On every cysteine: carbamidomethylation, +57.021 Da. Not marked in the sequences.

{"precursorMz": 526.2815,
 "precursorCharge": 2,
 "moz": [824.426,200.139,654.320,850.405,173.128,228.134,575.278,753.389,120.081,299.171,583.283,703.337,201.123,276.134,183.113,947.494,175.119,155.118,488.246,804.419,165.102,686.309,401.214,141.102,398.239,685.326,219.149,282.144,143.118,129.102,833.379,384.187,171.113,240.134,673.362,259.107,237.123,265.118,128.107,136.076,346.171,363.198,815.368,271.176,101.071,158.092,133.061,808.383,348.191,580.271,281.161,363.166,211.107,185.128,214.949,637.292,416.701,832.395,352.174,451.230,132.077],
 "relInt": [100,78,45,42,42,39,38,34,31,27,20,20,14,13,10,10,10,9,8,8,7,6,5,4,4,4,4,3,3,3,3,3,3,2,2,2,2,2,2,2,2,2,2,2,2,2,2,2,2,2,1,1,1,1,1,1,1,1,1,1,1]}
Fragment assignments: y1 (175.119) | y3 (363.198) | y5 (583.283) | y6 (654.320) | y7 (753.389) | y8 (824.426) | b2 (228.134) | b3 (299.171) | b4 (398.239) | y1-17 (158.092) | y3-17 (346.171) | y6-17 (637.292) | b2-17 (211.107) | b3-18 (281.161) | b3-17 (282.144) | a2 (200.139) | a3 (271.176) | internal AV-28 (143.118) | internal AV (171.113) | internal IA (185.128) | immonium Y (136.076)
Possible sequences:
1. NIAVAGYSTR, very strong, 99%
Modified residues: none
Chemical formula: C45H74N14O15
Precursor mass error: +2.5 ppm
Backbone bonds with an ion: 6 of 9
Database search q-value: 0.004
From protein: Dehydrogenase/reductase SDR family member 2, mitochondrial (DHRS2, Q13268)
Organism: Homo sapiens
Specificity: one end was not made by the enzyme
Order not shown by the fragments: N1-I2, G6-Y7, S8-T9

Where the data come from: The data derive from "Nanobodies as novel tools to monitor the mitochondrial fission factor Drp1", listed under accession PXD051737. The material is from Homo sapiens. Digestion was done with trypsin. Measurements were performed with Q Exactive HF as the instrument. These are deconvoluted peaks, so an ion of higher charge, the precursor included, can appear at its 1+ m/z.